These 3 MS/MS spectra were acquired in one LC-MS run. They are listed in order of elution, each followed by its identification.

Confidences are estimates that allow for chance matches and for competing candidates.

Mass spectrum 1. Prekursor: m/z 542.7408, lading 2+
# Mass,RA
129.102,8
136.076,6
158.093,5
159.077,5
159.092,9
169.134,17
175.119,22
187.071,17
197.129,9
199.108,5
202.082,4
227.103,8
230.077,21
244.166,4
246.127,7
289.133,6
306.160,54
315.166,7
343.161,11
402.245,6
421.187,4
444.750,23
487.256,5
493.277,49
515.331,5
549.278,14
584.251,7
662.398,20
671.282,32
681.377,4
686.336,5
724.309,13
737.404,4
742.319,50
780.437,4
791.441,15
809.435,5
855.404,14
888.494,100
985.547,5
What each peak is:
- y1 +R, 175.12
- y2 +M, 306.16
- y3 +D, 421.19
- y4 +Y, 584.25
- y5 +S, 671.28
- y6 +A, 742.32
- y7 +L, 855.40
- b2 +(+43.01)-GE, 230.08
- b3 +L, 343.16
- y1-NH3, 158.09
- y2-NH3, 289.13
- y6-H2O, 724.31
- a2, 202.08
- a3, 315.17
- internal-AS, 159.08
- imm. Y, 136.08
Candidate: (+43.01)-GELASYDMR
Confidence: confident

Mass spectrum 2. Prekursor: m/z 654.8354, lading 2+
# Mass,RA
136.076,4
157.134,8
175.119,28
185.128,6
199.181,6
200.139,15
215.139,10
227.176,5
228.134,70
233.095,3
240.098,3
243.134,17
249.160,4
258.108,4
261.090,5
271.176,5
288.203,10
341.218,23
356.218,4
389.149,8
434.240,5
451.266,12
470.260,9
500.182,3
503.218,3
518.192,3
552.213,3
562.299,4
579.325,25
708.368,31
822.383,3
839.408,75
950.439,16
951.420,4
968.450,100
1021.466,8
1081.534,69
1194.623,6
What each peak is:
- y1 +R, 175.12
- y2 +I, 288.20
- y3 +Y, 451.27
- y4 +Q, 579.33
- y5 +E, 708.37
- y6 +M, 839.41
- y7 +E, 968.45
- y8 +L, 1081.53
- y9 +I, 1194.62
- b2 +(+43.01)-AI, 228.13
- b3 +L, 341.22
- b4 +E, 470.26
- b8, 1021.47
- y2-NH3, 271.18
- y3-NH3, 434.24
- y4-NH3, 562.30
- y6-NH3, 822.38
- y7-H2O, 950.44
- y7-NH3, 951.42
- a2, 200.14
- internal-IL-CO, 199.18
- internal-LE-CO, 215.14
- internal-IL, 227.18
- internal-EM-CO, 233.10
- internal-EQ-H2O, 240.10
- internal-LE, 243.13
- internal-EQ, 258.11
- internal-EM, 261.09
- internal-ILE, 356.22
- internal-MEQ, 389.15
- internal-LEME, 503.22
- internal-EMEQ, 518.19
- internal-MEQY, 552.21
- imm. Y, 136.08
Candidate: (+43.01)-AILEMEQYIR
Confidence: confident

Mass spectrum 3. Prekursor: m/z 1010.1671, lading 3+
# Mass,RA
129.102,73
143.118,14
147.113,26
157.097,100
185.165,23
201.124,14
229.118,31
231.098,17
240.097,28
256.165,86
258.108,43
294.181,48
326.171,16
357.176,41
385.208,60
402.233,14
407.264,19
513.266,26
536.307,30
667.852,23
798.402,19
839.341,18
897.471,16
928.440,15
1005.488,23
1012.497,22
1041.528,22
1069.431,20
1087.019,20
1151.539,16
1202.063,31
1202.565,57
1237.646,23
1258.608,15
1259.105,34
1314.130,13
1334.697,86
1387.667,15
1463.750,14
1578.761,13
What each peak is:
- y1 +K, 147.11
- y2 +F, 294.18
- y3 +L, 407.26
- y4 +E, 536.31
- y5^2 +D, 326.17
- y6 +F, 798.40
- y7 +V, 897.47
- y8 +D, 1012.50
- y10 +PK, 1237.65
- y11 +P, 1334.70
- y11^2, 667.85
- y12 +E, 1463.75
- y13 +D, 1578.76
- y17^2, 1005.49
- y18^2 +Y, 1087.02
- y19^2 +E, 1151.54
- y20^2 +T, 1202.06
- y21^2 +L, 1258.61
- b1 +(+43.01)-L, 157.10
- b2 +V, 256.17
- b3 +E, 385.21
- b4 +Q, 513.27
- y22-NH3^2, 1314.13
- a1, 129.10
- internal-VE-CO, 201.12
- internal-VE, 229.12
- internal-TE, 231.10
- internal-EQ-H2O, 240.10
- internal-EQ, 258.11
- internal-VEQ, 357.18
- y20^2 M+1, 1202.57
- y21^2 M+1, 1259.11
Candidate: (+43.01)-LVEQLTEYSTDKDEPPKDVFDELFK
Confidence: fairly confident

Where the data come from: Species: Homo sapiens. Sample conditions: clinical group: histologically normal; time: adult; material: CD4+ T cells; extract: basic reversed-phase peptide fractionation; method: basic reversed-phase fractionation, LTQ Orbitrap Elite; fraction: 24. The protein sample was treated with trypsin for digestion. Peptides were fragmented with HCD.